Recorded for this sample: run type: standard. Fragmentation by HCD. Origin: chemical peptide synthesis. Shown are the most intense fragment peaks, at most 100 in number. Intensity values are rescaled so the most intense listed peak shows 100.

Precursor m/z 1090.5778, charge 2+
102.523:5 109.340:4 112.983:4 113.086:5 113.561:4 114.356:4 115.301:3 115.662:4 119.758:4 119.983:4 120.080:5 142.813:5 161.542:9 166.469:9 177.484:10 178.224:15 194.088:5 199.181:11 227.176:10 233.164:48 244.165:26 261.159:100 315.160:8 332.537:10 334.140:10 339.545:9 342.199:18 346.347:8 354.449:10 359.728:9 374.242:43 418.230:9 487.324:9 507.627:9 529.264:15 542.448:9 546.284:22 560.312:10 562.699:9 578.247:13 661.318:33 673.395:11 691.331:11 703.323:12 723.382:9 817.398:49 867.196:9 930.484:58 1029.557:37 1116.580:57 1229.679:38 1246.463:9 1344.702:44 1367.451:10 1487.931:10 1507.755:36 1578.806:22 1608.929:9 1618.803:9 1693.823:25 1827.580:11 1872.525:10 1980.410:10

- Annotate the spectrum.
  244.165 is y2, 418.230 is y4, 546.284 is y5, 661.318 is y6, 817.398 is y8, 930.484 is y9, 1029.557 is y10, 1116.580 is y11, 1229.679 is y12, 1344.702 is y13, 1507.755 is y14, 1578.806 is y15, 1693.823 is y16, 261.159 is b2, 374.242 is b3, 487.324 is b4, 673.395 is b6, 529.264 is y5-17, 233.164 is a2, 199.181 is internal IL-28, 227.176 is internal IL, 342.199 is internal LLD, 120.080 is immonium F

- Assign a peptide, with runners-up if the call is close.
  FILLDAYDLSVLGVDQSSPK
Probability: 99%

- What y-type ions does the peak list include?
  y2, y4, y5, y6, y8, y9, y10, y11, y12, y13, y14, y15 and y16.

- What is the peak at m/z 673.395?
  m/z 673.395, ion b6, the first 6 residues (FILLDA), charge 1+.

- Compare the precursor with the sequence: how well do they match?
  The deviation from the calculated m/z of 1090.5779 is -0.1 ppm.